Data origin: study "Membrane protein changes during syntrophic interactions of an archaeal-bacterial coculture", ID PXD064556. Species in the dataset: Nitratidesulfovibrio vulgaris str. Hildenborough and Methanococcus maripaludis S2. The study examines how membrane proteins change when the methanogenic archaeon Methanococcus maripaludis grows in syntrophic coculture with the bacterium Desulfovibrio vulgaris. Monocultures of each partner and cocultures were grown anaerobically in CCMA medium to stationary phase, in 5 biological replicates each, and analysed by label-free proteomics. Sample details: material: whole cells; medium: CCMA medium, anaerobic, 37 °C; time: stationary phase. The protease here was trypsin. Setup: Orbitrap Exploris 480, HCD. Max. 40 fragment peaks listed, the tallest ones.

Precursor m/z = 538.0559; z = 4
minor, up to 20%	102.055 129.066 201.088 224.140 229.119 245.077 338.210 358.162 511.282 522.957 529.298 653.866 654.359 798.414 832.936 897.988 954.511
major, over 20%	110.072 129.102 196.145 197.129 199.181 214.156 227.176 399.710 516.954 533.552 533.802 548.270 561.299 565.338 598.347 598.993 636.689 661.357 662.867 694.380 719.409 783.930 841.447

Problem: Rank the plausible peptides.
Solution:
#1 QILLDEIEKLGVHLSKNEA (0.99)

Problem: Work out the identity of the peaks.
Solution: 548.270 y5, 661.357 y6, 798.414 y7, 399.710 y7^2, 662.867 y12^2, 719.409 y13^2, 783.930 y14^2, 522.957 y14^3, 841.447 y15^2, 561.299 y15^3, 897.988 y16^2, 598.993 y16^3, 636.689 y17^3, 954.511 b8, 598.347 b10^2, 201.088 y2-H2O, 653.866 y12-H2O^2, 654.359 y12-NH3^2, 832.936 y15-NH3^2, 224.140 b2-H2O, 338.210 b3-NH3, 565.338 b5-H2O, 694.380 b6-H2O, 214.156 a2, 533.552 precursor-H2O^4, 533.802 precursor-NH3^4, 199.181 int. IL-CO, 227.176 int. IL, 229.119 int. LD, 245.077 int. DE, 358.162 int. LDE, 102.055 imm. E, 110.072 imm. H

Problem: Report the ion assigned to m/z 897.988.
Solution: m/z 897.988 = y16^2; the last 16 residues (LDEIEKLGVHLSKNEA), charge 2+.

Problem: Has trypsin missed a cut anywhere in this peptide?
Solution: Total missed: 2 (after K9 and K16).